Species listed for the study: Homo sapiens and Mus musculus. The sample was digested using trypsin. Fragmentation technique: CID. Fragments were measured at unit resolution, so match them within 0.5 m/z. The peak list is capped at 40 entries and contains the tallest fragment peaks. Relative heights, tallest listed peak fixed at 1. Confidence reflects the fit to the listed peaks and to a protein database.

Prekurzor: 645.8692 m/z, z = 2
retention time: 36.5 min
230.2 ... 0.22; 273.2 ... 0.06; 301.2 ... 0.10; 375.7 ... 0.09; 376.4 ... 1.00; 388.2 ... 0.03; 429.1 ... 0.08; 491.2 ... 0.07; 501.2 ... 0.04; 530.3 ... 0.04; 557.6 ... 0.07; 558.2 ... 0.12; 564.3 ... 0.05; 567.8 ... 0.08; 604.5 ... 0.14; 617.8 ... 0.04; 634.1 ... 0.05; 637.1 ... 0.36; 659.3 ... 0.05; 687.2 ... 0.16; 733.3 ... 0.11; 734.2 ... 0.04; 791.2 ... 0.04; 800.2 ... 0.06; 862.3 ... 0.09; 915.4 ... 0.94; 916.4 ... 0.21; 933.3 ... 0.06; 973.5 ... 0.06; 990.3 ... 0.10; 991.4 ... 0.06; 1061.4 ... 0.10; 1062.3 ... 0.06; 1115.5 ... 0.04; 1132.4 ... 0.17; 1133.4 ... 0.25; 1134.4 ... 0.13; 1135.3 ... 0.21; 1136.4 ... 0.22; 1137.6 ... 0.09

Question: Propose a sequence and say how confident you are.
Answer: (+229.16)-AQEELDK(+229.16)
Conf.: 90%
Other possibilities: (+229.16)-AQEEIDK(+229.16) - 5%
These differ only by I and L, which have the same mass.

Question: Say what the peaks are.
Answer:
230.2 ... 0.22 [?]; 273.2 ... 0.06 [a1+]; 301.2 ... 0.10 [b1+]; 375.7 ... 0.09 [?]; 376.4 ... 1.00 [y1+]; 388.2 ... 0.03 [?]; 429.1 ... 0.08 [b2+]; 491.2 ... 0.07 [y2+]; 501.2 ... 0.04 [?]; 530.3 ... 0.04 [a3+]; 557.6 ... 0.07 [?]; 558.2 ... 0.12 [b3+]; 564.3 ... 0.05 [?]; 567.8 ... 0.08 [?]; 604.5 ... 0.14 [y3+]; 617.8 ... 0.04 [?]; 634.1 ... 0.05 [?]; 637.1 ... 0.36 [parent-H2O++]; 659.3 ... 0.05 [a4+]; 687.2 ... 0.16 [b4+]; 733.3 ... 0.11 [y4+]; 734.2 ... 0.04 [y4+ M+1]; 791.2 ... 0.04 [?]; 800.2 ... 0.06 [b5+]; 862.3 ... 0.09 [y5+]; 915.4 ... 0.94 [b6+]; 916.4 ... 0.21 [b6+ M+1]; 933.3 ... 0.06 [?]; 973.5 ... 0.06 [y6-NH3+]; 990.3 ... 0.10 [y6+]; 991.4 ... 0.06 [y6+ M+1]; 1061.4 ... 0.10 [?]; 1062.3 ... 0.06 [?]; 1115.5 ... 0.04 [?]; 1132.4 ... 0.17 [?]; 1133.4 ... 0.25 [?]; 1134.4 ... 0.13 [?]; 1135.3 ... 0.21 [?]; 1136.4 ... 0.22 [?]; 1137.6 ... 0.09 [?]

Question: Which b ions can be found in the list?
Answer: b1, b2, b3, b4, b5 and b6.